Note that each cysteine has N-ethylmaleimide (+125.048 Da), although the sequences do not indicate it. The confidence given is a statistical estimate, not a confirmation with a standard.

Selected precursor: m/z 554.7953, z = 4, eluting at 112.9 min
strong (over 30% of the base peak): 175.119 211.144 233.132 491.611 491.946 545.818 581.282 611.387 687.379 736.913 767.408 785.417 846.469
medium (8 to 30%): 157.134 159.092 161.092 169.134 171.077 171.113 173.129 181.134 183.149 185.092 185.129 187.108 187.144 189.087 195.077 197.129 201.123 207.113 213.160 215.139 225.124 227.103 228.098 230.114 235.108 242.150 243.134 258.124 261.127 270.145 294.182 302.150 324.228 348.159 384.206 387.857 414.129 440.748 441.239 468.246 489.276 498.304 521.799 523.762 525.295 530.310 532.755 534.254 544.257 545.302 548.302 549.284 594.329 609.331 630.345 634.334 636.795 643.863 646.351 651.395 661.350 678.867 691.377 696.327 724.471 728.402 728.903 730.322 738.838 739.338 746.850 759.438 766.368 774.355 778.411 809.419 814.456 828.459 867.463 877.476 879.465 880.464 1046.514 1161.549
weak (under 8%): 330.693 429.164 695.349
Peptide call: RLVELITTEPSEDVPM[Oxidation]SKR
Assignment confidence: 90%
Could also be: none
Modifications: oxidation on M16
Monoisotopic mass: 2215.1518 Da
Mass error: +0.1 ppm
Explained intensity: 17%
Bond coverage: 8 of 18
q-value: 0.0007
Source protein: Fiery mountain, isoform D (fmt, M9PEH8)
Residues: 56-74
Residues the ladder does not order: R1-E4, T8-E9, S11-V14, P15-K18
Fragment annotation: y1 at 175.119; y10^3 at 387.857; b4 at 498.304; y9^2 at 532.755; y10-CH4SO^2 at 549.284; y10^2 at 581.282; b5 at 611.387; y5 at 634.334; y11-H2O^2 at 636.795; y12^2 at 696.327; b6 at 724.471; y13^2 at 746.850; y10 at 1161.549

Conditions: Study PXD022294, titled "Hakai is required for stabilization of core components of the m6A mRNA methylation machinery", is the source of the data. Source species: Drosophila melanogaster. The study asks how the E3 ubiquitin ligase Hakai contributes to the m6A mRNA methyltransferase complex in Drosophila S2R+ cells. Proteome analyses compared Hakai-depleted cells with lacZ dsRNA control cells using SILAC forward and reverse label swaps, and label-free proteomes were acquired for control knockdowns. Sample details: strain: S2R+; material: cells; genotype: control knockdown (lacZ dsRNA). Proteolysis was carried out with trypsin. The peptide ions were fragmented by HCD; the mass spectrometer was Q Exactive Plus.